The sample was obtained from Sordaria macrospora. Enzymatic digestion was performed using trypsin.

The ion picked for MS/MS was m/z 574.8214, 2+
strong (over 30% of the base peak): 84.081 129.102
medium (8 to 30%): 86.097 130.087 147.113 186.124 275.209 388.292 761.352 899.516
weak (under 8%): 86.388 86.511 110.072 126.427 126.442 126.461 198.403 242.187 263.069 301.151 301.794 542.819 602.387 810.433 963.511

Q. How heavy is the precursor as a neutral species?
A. Result 1147.628 Da; calc: (m/z − 1.00728) × 2.

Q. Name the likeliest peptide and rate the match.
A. GKDM(ox)VVDIKK - 99%

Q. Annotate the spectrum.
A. imm. K-NH3 at 84.08 | imm. L/I at 86.10 | y1-H2O at 129.10 | y1-NH3 at 130.09 | y1 at 147.11 | b2 at 186.12 | y2 at 275.21 | b3 at 301.15 | y3 at 388.29 | prec-CH4SO²⁺ at 542.82 | y5 at 602.39 | b7 at 761.35 | b8-CH4SO at 810.43 | y8-CH4SO at 899.52 | y8 at 963.51